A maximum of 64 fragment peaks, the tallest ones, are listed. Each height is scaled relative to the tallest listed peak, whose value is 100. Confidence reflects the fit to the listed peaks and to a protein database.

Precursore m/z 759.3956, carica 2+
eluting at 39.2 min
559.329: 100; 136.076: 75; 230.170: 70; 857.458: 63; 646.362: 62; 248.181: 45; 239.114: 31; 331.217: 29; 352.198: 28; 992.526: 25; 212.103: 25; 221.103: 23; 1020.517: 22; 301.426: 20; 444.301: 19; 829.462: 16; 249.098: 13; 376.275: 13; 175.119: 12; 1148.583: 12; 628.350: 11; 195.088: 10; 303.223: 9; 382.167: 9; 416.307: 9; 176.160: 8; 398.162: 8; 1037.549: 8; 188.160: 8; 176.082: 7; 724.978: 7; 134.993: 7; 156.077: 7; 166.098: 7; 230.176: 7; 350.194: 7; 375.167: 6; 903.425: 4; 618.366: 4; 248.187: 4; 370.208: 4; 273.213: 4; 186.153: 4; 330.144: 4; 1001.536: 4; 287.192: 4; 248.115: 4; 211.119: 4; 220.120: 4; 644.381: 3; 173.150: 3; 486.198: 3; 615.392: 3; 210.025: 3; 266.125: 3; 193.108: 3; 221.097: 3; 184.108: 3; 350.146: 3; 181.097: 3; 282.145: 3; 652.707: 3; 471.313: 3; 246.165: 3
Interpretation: [TMT6plex]-TIDSPNYQHTL
Estimated probability: 99%
Elemental formula: C64[13C]4H105N16[15N]O22 | Theoretical neutral mass: 1516.7725 Da | Precursor mass error: +2.8 ppm | Matched intensity: 70% | Bond coverage: 7 of 10 | Source protein: Piercer of microtubule wall 2 protein (Pierce2, V9GXK1) | Position in protein: 112-122 | Neutral mass: 1516.777 Da
Peak labels:
b3	559.329
Imm-Y	136.076
tag ion	230.170
b6	857.458
b4	646.362
internal-HT	239.114
b1	331.217
y3-H2O	352.198
a7	992.526
internal-PN	212.103
internal-HT-H2O	221.103
b7	1020.517
b2	444.301
a6	829.462
b8	1148.583
b4-H2O	628.350
a1	303.223
a2	416.307
internal-PNY	375.167
a4	618.366
y3	370.208
internal-HT-CO	211.119
internal-QH	266.125
internal-PN-CO	184.108

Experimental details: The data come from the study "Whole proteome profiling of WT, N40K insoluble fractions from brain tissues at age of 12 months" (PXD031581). Origin (species): Mus musculus. Recorded for this sample: run type: fraction series; material: hippocampus; time: 12 months of age; extract: RIPA-insoluble fraction (8 M urea, 2% SDS); tmt mix: wild type and N40K transgenic; fraction: 33. Proteins were cut into peptides with trypsin. Fragmentation by HCD; spectra measured on Q Exactive HF.